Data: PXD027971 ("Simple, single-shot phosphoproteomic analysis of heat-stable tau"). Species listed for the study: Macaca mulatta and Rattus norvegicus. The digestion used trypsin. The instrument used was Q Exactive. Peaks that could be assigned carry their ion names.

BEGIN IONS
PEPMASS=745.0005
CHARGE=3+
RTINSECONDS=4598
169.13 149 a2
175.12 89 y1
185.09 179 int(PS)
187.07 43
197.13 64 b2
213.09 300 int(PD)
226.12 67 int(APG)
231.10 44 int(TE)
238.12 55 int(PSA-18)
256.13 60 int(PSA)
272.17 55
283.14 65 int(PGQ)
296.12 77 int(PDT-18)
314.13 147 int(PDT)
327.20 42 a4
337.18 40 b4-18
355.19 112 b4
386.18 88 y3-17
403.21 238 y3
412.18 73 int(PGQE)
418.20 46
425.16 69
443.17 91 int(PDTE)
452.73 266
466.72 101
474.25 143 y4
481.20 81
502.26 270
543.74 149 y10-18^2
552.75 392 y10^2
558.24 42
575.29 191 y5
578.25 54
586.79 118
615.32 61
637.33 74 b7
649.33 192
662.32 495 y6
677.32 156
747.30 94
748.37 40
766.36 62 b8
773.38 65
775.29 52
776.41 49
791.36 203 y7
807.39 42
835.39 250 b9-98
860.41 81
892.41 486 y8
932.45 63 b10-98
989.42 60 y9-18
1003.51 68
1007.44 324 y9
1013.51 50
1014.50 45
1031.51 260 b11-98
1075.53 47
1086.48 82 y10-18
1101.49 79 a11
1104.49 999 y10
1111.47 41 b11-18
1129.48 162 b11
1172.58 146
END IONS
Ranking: {"VPSAPGQES[Phospho]PVPDTESTAPMR": "99%"}
Elemental formula: C90H146N25O37PS; Calculated monoisotopic mass: 2231.9770 Da; Cleavages seen: 13 of 20; Observed mass: 2231.980 Da; Order not shown by the fragments: V1-P2, S3-A4, P5-Q7, S9-V11, P19-M20